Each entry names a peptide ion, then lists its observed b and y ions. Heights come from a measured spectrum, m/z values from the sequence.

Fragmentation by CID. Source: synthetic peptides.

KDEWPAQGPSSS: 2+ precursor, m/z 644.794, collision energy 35
244.129 5 b2
373.172 2 b3
377.167 6 y4
434.188 35 y5
505.241 2 b9^2
548.757 3 b10^2
559.251 81 b4
562.247 12 y6
592.273 22 b11^2
633.284 3 y7
656.304 3 b5
727.341 15 b6
730.337 100 y8
855.400 44 b7
912.421 8 b8
916.416 6 y9
1096.506 5 b10

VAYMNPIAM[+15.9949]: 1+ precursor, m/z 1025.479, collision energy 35
334.176 1 b3
447.227 100 y4
465.217 2 b4
561.270 29 y5
579.260 10 b5
676.312 8 b6
692.311 10 y6
789.396 35 b7
855.374 27 y7
860.433 95 b8
926.411 2 y8

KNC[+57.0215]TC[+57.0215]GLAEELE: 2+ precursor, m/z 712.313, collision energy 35
243.145 4 b2
261.145 20 y2
390.187 8 y3
403.176 3 b3
504.223 7 b4
517.723 5 b9^2
519.230 15 y4
582.245 50 b10^2
590.267 33 y5
638.787 100 b11^2
664.254 15 b5
703.351 31 y6
721.276 2 b6
760.372 11 y7
834.360 69 b7
905.397 43 b8
920.403 9 y8
1021.451 4 y9
1034.439 38 b9
1163.482 50 b10
1181.481 2 y10
1276.566 8 b11

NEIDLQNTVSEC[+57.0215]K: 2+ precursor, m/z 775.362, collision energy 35
244.093 18 b2
307.143 19 y2
357.177 32 b3
419.192 2 y7^2
436.186 14 y3
472.204 22 b4
483.221 3 y8^2
523.218 100 y4
539.763 2 y9^2
585.288 20 b5
597.277 2 y10^2
622.286 19 y5
653.819 41 y11^2
713.346 28 b6
718.340 12 y12^2
723.334 26 y6
827.389 6 b7
837.377 71 y7
928.437 6 b8
965.436 56 y8
1027.505 39 b9
1078.520 28 y9
1114.537 11 b10
1193.547 92 y10
1243.580 9 b11
1306.631 37 y11
1403.611 9 b12

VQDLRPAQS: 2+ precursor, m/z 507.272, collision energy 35
228.134 18 b2
234.108 3 y2
343.161 8 b3
390.722 2 b7^2
402.198 30 y4
454.751 100 b8^2
456.245 6 b4
457.738 9 y8^2
558.299 13 y5
612.346 39 b5
671.383 10 y6
780.436 7 b7
786.410 60 y7
908.495 4 b8

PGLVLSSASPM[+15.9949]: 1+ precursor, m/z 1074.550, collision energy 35
367.234 6 b4
480.318 10 b5
567.350 13 b6
595.239 11 y6
654.382 11 b7
708.323 10 y7
725.419 28 b8
812.451 100 b9
909.504 5 b10
920.476 1 y9
977.497 6 y10

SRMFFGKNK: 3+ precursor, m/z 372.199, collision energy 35
147.113 9 y1
188.094 1 b3^2
223.640 17 y4^2
244.140 32 b2
261.156 15 y2
297.174 23 y5^2
335.163 8 b5^2
363.673 48 b6^2
375.181 9 b3
389.251 6 y3
427.721 26 b7^2
436.228 13 y7^2
446.272 100 y4
484.742 33 b8^2
514.279 18 y8^2
522.249 98 b4
593.341 23 y5
669.318 8 b5
726.339 7 b6
740.409 2 y6
854.434 6 b7

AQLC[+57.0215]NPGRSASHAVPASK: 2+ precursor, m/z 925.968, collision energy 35
305.182 1 y3
402.235 36 y4
477.754 1 y10^2
501.303 5 y5
572.340 3 y6
640.302 5 b12^2
675.820 22 b13^2
709.399 4 y7
725.354 30 b14^2
769.878 2 y15^2
773.881 3 b15^2
796.431 4 y8
809.399 8 b16^2
826.420 3 y16^2
852.915 5 b17^2
867.468 2 y9
890.450 3 y17^2
897.436 5 b8
954.500 1 y10
984.468 1 b9
1055.505 5 b10
1142.537 6 b11
1264.676 5 y13
1279.596 7 b12
1350.633 13 b13
1378.719 1 y14
1449.702 100 b14

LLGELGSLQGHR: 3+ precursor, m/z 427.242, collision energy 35
185.103 2 y3^2
227.175 8 b2
377.701 5 y7^2
434.243 2 y8^2
498.765 1 y9^2
527.275 100 y10^2
583.817 11 y11^2

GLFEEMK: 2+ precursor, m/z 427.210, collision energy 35
147.113 2 y1
171.113 20 b2
278.153 3 y2
318.181 5 b3
342.157 21 y5^2
398.699 6 y6^2
407.196 3 y3
447.224 2 b4
536.238 13 y4
576.266 2 b5
683.307 100 y5
707.307 5 b6

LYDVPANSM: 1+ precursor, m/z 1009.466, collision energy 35
351.133 2 y3
392.182 2 b3
491.250 2 b4
519.223 100 y5
588.303 1 b5
618.292 5 y6
659.340 2 b6
733.319 2 y7
773.383 6 b7
860.415 10 b8